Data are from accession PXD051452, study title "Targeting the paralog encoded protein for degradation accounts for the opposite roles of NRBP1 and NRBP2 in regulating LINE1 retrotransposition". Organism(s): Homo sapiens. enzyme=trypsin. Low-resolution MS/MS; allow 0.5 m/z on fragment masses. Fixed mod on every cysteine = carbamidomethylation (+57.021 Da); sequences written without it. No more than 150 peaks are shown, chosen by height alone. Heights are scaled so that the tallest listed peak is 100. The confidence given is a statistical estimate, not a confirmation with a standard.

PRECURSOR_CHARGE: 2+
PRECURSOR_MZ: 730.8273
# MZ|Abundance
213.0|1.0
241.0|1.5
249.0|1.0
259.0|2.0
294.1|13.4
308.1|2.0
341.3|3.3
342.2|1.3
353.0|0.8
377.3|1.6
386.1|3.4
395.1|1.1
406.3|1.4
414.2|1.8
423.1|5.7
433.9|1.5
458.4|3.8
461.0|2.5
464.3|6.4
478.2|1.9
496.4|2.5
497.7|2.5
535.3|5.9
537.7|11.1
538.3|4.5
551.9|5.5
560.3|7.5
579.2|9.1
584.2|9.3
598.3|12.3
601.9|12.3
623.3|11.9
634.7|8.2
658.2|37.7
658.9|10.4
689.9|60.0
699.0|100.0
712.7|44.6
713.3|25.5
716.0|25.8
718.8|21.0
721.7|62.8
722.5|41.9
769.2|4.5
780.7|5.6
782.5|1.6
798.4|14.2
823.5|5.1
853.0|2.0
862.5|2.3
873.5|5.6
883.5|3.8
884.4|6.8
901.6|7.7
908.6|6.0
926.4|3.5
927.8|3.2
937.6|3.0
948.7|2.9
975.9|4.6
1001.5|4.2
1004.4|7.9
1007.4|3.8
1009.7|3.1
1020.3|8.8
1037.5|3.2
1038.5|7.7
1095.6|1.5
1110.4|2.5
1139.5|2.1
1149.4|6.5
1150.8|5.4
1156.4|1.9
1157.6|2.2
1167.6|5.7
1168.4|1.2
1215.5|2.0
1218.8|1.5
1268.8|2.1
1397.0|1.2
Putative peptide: EEEFKTHHEM[+15.9949]K
Probability: 0.99
Close rivals: none close
Elemental formula: C62H93N17O22S | Calculated mass: 1459.6402 Da | Intensity explained: 28% | Bond coverage: 8 of 10 | Protein's organism: Homo sapiens | Neutral mass: 1459.640 Da
Ions assigned:
mz,ion
294.1,y2
423.1,y3
535.3,b4
537.7,y8++
560.3,y4
584.2,b9++
601.9,y9++
658.2,b10++
721.7,p-H2O++
798.4,y6
873.5,a7
883.5,b7-H2O
884.4,b7-NH3
1038.5,b8
1167.6,b9
1168.4,b9 M+1